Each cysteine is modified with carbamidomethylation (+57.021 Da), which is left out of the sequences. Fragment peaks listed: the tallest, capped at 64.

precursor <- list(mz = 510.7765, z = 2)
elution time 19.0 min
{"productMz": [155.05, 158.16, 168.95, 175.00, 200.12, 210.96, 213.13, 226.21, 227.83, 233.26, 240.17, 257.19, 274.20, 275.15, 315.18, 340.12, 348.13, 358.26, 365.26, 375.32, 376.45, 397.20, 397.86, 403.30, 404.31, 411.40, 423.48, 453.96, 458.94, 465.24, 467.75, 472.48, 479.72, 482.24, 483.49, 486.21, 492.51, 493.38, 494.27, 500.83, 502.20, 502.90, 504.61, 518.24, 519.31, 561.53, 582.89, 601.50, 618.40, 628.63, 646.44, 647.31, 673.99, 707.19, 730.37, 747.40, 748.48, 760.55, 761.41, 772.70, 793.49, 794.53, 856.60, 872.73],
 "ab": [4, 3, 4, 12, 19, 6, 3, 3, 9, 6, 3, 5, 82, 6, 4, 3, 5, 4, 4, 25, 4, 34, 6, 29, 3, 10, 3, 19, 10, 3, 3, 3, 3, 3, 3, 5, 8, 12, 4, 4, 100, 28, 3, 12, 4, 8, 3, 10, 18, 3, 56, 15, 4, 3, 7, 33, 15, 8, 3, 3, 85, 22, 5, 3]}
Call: NLFKDEVR
Match confidence: 99%
Modified residues: none
Precursor error: -1.5 ppm
Intensity explained: 72%
Bond coverage: 6 of 7
Precursor neutral mass: 1019.538 Da
Order not fixed by the main ion series: V7-R8
Interpreted peaks:
  158.16 y1-NH3+
  200.12 a2+
  257.19 y2-NH3+
  274.20 y2+
  358.26 b3-NH3+
  375.32 b3+
  376.45 b3+ iso1
  397.20 y6++
  403.30 y3+
  404.31 y3+ iso1
  453.96 y7++
  486.21 b4-NH3+
  502.20 p-H2O++
  518.24 y4+
  519.31 y4+ iso1
  618.40 b5+
  646.44 y5+
  647.31 y5+ iso1
  730.37 b6-NH3+
  747.40 b6+
  748.48 b6+ iso1
  793.49 y6+
  794.53 y6+ iso1

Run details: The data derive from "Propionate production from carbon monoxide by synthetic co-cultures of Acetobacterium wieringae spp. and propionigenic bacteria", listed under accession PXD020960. Organisms in this study: Acetobacterium wieringae and Anaerotignum neopropionicum DSM 3847. The study asks how a synthetic co-culture of the carboxydotrophic acetogen Acetobacterium wieringae strain JM and the propionigenic Anaerotignum neopropionicum converts carbon monoxide into propionate. Co-cultures grown on CO with acetate were sampled for proteomics at the acetogenic phase (day 4) and at later propionigenic phases (days 11 and 15); gel lanes were cut into slices and measured separately. Sample details: strain: Acetobacterium wieringae strain JM + Anaerotignum neopropionicum DSM 3847; material: cell pellet; treatment: carbon monoxide with 20 mM acetate; medium: basal medium with 1 mM formate, 0.1 g/L yeast extract, 20 mM acetate, CO/N2/CO2 (50:30:20) headspace; time: day 4; extract: SDS lysate, in-gel trypsin digest; fraction: gel slice 1. The sample was digested using trypsin. Measured on LTQ Orbitrap (CID). Fragment m/z values are accurate only to about 0.5.